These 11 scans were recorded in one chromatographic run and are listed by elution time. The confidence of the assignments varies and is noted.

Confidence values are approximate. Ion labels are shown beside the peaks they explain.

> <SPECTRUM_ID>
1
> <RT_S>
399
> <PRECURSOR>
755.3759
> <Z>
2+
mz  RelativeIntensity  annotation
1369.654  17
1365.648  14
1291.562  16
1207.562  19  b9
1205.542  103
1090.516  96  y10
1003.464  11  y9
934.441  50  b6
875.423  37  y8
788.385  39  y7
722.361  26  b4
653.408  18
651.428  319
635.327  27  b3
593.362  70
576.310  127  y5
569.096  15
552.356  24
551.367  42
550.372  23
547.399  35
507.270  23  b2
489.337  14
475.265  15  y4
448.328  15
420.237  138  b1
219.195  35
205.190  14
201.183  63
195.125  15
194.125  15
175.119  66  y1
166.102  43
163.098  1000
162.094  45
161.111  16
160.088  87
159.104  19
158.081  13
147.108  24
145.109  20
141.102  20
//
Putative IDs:
  (+304.21)-DSQSPDTATQR: 99%
PTMs: an iTRAQ 8-plex tag on the N-terminus; Theoretical neutral mass: 1508.7374 Da; Mass error: -0.1 ppm; Share of listed intensity explained: 24%; Bonds covered: 8 of 10; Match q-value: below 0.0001

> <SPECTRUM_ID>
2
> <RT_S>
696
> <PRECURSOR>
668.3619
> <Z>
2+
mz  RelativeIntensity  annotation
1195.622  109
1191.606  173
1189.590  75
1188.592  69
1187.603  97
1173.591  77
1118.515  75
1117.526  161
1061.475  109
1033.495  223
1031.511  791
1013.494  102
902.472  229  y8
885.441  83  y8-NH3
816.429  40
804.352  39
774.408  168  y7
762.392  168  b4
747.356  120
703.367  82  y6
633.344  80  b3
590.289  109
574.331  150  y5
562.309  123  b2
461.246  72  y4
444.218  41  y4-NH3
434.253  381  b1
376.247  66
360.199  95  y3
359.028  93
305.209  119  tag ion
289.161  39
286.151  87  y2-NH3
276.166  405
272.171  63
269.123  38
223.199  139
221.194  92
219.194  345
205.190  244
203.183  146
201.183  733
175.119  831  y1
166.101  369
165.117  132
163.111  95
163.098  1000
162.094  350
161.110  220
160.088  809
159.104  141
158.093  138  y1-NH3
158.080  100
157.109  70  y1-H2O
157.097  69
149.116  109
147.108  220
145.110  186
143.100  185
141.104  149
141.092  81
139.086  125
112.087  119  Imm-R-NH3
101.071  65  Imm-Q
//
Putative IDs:
  (+304.21)-EQAELTGQR: 99%
PTMs: an iTRAQ 8-plex tag on the N-terminus; Theoretical neutral mass: 1334.7097 Da; Mass error: -0.3 ppm; Share of listed intensity explained: 25%; Bonds covered: 7 of 8; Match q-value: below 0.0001

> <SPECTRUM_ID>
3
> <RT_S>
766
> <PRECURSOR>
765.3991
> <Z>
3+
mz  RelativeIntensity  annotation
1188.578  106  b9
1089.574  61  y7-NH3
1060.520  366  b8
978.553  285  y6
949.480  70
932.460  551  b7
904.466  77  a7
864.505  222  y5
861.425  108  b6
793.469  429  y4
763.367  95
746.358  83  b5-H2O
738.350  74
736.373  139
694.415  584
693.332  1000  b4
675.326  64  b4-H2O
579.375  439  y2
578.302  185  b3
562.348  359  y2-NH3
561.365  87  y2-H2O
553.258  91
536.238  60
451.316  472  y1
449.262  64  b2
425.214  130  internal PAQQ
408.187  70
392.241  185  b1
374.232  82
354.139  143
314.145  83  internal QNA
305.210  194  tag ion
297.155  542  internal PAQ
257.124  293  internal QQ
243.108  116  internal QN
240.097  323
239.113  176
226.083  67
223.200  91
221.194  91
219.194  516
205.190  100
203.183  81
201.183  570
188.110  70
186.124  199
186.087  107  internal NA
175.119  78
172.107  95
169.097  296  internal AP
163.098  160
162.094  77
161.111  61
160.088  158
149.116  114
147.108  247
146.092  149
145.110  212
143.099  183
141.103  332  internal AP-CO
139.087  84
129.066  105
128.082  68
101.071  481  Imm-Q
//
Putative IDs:
  (+304.21)-SGEDAPAQQQNAVDQK(+304.21): 99%
PTMs: an iTRAQ 8-plex tag on the N-terminus and an iTRAQ 8-plex tag on K16; Theoretical neutral mass: 2293.1760 Da; Mass error: -0.2 ppm; Share of listed intensity explained: 58%; Bonds covered: 13 of 15; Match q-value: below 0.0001

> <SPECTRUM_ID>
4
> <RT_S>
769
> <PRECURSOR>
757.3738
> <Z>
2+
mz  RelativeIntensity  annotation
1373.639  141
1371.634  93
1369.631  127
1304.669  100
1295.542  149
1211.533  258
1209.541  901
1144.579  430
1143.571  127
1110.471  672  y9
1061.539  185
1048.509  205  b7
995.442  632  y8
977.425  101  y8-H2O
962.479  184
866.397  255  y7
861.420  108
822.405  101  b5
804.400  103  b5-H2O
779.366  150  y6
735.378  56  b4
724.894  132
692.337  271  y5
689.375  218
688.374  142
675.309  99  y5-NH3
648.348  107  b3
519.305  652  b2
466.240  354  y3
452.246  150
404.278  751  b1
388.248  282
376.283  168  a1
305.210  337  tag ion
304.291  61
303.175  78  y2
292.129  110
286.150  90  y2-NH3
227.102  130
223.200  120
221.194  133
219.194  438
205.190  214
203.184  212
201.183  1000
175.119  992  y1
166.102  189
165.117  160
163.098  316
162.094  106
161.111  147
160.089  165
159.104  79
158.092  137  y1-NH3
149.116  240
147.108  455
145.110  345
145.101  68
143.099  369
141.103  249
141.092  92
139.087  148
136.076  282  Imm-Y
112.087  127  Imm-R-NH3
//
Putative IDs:
  (+304.21)-VDESSPEYQR: 99%
PTMs: an iTRAQ 8-plex tag on the N-terminus; Theoretical neutral mass: 1512.7363 Da; Mass error: -2.2 ppm; Share of listed intensity explained: 42%; Bonds covered: 8 of 9; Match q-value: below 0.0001

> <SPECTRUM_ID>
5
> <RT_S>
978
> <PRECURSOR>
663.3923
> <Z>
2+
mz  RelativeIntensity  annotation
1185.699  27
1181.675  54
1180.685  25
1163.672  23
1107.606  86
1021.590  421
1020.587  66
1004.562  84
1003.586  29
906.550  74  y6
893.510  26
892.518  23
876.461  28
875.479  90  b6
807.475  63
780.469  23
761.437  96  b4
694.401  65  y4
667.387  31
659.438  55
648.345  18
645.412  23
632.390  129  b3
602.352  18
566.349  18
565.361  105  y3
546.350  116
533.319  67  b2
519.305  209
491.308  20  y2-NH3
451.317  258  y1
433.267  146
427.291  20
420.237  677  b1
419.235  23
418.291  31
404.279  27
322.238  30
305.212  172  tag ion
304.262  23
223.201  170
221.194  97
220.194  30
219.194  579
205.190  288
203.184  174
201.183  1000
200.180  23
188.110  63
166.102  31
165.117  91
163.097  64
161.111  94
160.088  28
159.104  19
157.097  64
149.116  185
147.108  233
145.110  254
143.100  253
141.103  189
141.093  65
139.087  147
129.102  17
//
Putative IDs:
  (+304.21)-DIVEGGK(+304.21): 90%
PTMs: an iTRAQ 8-plex tag on the N-terminus and an iTRAQ 8-plex tag on K7; Theoretical neutral mass: 1324.7812 Da; Mass error: -8.4 ppm; Share of listed intensity explained: 23%; Bonds covered: 5 of 6; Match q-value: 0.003

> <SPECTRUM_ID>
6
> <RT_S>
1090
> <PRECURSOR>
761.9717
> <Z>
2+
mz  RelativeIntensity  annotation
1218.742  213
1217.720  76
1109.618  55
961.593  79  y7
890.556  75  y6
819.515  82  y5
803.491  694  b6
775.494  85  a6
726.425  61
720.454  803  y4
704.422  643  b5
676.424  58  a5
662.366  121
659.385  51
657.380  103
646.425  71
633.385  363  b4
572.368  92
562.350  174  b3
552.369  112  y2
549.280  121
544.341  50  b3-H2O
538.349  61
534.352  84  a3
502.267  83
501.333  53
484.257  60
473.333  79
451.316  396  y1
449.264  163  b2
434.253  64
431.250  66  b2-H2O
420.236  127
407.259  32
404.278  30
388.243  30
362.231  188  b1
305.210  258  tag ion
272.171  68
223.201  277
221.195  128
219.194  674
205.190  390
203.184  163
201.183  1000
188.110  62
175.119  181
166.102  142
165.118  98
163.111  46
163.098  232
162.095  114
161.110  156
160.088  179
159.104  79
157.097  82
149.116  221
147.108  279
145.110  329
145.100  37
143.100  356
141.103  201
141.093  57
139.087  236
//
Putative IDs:
  (+304.21)-GSLAAVPATK(+304.21): 99%
PTMs: an iTRAQ 8-plex tag on the N-terminus and an iTRAQ 8-plex tag on K10; Theoretical neutral mass: 1521.9340 Da; Mass error: -3.4 ppm; Share of listed intensity explained: 37%; Bonds covered: 8 of 9; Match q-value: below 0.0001

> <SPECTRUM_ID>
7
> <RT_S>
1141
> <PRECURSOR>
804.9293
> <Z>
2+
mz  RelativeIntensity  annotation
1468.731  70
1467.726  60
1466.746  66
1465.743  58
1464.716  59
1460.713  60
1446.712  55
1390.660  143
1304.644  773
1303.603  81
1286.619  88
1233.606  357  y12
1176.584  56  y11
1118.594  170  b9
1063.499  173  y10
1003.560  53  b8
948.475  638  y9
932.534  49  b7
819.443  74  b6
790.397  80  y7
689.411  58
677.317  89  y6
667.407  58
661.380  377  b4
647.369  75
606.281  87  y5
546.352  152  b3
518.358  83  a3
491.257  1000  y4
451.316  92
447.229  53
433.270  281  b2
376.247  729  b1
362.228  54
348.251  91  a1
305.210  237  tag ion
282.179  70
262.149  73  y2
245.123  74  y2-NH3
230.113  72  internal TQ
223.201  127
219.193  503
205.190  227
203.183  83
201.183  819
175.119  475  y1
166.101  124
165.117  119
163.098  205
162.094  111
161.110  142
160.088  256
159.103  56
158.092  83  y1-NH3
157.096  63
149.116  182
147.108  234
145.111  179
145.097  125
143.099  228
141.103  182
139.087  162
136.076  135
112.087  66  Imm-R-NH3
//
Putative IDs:
  (+304.21)-AGLDGTLADTQSR: 99%
PTMs: an iTRAQ 8-plex tag on the N-terminus; Theoretical neutral mass: 1607.8422 Da; Mass error: +1.2 ppm; Share of listed intensity explained: 47%; Bonds covered: 10 of 12; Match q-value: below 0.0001

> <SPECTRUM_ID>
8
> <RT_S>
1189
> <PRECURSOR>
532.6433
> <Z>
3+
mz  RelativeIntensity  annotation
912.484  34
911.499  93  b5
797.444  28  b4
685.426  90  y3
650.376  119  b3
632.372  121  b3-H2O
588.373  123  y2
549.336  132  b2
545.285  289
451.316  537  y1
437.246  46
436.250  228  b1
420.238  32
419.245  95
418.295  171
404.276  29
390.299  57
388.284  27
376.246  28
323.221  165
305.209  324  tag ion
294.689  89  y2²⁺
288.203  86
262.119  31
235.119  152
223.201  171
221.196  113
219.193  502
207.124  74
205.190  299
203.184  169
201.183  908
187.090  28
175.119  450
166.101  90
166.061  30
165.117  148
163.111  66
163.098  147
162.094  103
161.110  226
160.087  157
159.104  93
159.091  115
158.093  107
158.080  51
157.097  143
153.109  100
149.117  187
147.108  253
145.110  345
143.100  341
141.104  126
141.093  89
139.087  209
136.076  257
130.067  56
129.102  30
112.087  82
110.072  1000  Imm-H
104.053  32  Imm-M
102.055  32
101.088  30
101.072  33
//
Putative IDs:
  (+304.21)-MLTFNPHK(+304.21): 99%
PTMs: an iTRAQ 8-plex tag on the N-terminus and an iTRAQ 8-plex tag on K8; Theoretical neutral mass: 1594.9115 Da; Mass error: -2.1 ppm; Share of listed intensity explained: 28%; Bonds covered: 7 of 7; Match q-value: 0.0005

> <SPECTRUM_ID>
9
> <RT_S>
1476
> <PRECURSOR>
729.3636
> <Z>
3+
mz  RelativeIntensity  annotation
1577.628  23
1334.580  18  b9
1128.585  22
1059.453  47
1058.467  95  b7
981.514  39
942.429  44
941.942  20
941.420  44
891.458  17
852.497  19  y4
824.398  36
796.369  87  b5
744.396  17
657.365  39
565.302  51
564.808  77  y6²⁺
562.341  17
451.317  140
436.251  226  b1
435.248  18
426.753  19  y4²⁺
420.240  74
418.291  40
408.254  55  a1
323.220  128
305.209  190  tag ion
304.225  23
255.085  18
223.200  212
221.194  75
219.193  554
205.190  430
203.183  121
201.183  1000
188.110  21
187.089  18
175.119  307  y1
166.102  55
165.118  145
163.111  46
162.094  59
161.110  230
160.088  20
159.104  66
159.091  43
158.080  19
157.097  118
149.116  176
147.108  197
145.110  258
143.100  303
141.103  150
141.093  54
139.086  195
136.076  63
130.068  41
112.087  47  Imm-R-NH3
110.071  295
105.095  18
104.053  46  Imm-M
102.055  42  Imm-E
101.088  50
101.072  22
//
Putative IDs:
  (+304.21)-MTGSDFDFENMK(+304.21)R: 90%
PTMs: an iTRAQ 8-plex tag on the N-terminus and an iTRAQ 8-plex tag on K12; Theoretical neutral mass: 2185.0757 Da; Mass error: -3.1 ppm; Share of listed intensity explained: 17%; Bonds covered: 5 of 12; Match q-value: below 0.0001

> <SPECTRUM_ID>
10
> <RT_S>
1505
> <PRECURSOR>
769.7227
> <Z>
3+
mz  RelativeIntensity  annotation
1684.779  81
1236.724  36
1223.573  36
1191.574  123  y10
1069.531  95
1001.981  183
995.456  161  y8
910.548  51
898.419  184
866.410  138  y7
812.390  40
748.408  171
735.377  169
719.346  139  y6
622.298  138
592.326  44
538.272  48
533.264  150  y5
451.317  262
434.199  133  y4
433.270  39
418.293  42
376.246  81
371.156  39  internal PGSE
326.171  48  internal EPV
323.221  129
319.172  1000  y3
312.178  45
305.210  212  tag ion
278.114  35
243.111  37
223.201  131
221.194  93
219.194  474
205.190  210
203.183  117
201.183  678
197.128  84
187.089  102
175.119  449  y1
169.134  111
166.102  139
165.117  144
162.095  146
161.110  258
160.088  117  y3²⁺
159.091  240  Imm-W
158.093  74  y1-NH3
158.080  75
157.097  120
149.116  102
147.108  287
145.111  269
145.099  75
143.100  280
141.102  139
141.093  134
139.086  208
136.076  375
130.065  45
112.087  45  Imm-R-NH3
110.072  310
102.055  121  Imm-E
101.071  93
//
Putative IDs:
  (+304.21)-PTSRPGSEPVEFWVDGSR: 90%
PTMs: an iTRAQ 8-plex tag on the N-terminus; Theoretical neutral mass: 2306.1598 Da; Mass error: -5.9 ppm; Share of listed intensity explained: 31%; Bonds covered: 8 of 17; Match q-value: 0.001

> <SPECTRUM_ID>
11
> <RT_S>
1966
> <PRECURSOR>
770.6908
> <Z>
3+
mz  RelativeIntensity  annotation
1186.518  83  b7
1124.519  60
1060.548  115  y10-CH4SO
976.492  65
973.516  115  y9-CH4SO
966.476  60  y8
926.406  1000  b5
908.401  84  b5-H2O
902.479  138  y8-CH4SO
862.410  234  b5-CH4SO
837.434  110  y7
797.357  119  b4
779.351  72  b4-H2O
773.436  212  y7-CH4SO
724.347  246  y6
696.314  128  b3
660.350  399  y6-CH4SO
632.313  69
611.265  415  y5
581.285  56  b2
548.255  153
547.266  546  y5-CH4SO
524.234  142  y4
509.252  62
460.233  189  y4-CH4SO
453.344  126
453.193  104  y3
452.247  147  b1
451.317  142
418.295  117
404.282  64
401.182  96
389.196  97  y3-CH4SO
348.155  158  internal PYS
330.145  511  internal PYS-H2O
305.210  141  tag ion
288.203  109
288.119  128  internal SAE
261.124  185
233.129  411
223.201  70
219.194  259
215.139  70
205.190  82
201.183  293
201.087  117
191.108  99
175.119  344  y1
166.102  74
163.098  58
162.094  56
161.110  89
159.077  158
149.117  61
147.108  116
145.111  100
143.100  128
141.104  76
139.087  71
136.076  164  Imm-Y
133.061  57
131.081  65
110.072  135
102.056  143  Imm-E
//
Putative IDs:
  (+304.21)-M(+15.99)EDTEPYSAELLSAMM(+15.99)R: 60%
  (+304.21)-M(+15.99)EDTEPYSAELLSAM(+15.99)MR: 40%

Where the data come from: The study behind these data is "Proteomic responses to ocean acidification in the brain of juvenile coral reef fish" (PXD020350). The sample material stems from Acanthochromis polyacanthus. Conditions of this sample: material: whole brain; time: juvenile, 5 weeks old; extract: protein, tryptic peptides, SCX fractionated; mixed channels: control and elevated CO2 (short-term, long-term, inter-generational) for sensitive and tolerant parental phenotypes. Digestion protease: trypsin. The instrument used was Q Exactive HF.